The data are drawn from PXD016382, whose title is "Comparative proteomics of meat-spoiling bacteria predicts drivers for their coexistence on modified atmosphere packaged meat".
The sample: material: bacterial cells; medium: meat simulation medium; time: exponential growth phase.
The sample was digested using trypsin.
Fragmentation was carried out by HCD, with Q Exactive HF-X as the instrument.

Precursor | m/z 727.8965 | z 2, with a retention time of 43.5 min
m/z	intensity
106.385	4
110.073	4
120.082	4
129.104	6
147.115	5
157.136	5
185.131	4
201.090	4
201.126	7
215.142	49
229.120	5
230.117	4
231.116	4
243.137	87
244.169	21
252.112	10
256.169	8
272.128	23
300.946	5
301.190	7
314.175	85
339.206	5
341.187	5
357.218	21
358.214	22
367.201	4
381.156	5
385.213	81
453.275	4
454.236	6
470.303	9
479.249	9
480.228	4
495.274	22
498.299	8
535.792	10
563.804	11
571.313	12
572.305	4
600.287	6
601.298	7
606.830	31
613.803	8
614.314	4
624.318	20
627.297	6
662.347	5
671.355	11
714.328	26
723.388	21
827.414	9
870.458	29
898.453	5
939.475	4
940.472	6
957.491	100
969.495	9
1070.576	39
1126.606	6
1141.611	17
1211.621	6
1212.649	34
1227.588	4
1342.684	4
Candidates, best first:
#1 IEAAISFVEHNPK (99%)
PTMs: none | Molecular formula: C66H103N17O20 | Theoretical neutral mass: 1453.7565 Da | Bond coverage: 12 of 12 | Source protein: Carbamate kinase (arcC, A0AAW9JQ06) | Species: Carnobacterium maltaromaticum | Residues whose order the peaks leave open: none
Explained peaks:
106.385	4	?
110.073	4	immonium H
120.082	4	immonium F
129.104	6	y1-H2O
147.115	5	y1
157.136	5	int AI-CO
185.131	4	int AI
201.090	4	int EA
201.126	7	int IS
215.142	49	a2
229.120	5	int VE
230.117	4	?
231.116	4	?
243.137	87	b2
244.169	21	y2
252.112	10	int HN
256.169	8	int AAI
272.128	23	int EAA
300.946	5	?
301.190	7	?
314.175	85	b3
339.206	5	?
341.187	5	y3-NH3
357.218	21	a4
358.214	22	y3
367.201	4	b4-H2O
381.156	5	int EHN
385.213	81	b4
453.275	4	?
454.236	6	?
470.303	9	a5
479.249	9	y8++
480.228	4	int VEHN
495.274	22	y4
498.299	8	b5
535.792	10	y9++
563.804	11	?
571.313	12	y10++
572.305	4	?
600.287	6	?
601.298	7	?
606.830	31	y11++
613.803	8	?
614.314	4	?
624.318	20	y5
627.297	6	?
662.347	5	y12-H2O++
671.355	11	y12++
714.328	26	?
723.388	21	y6
827.414	9	?
870.458	29	y7
898.453	5	?
939.475	4	y8-H2O
940.472	6	y8-NH3
957.491	100	y8
969.495	9	?
1070.576	39	y9
1126.606	6	?
1141.611	17	y10
1211.621	6	b11
1212.649	34	y11
1227.588	4	?
1342.684	4	?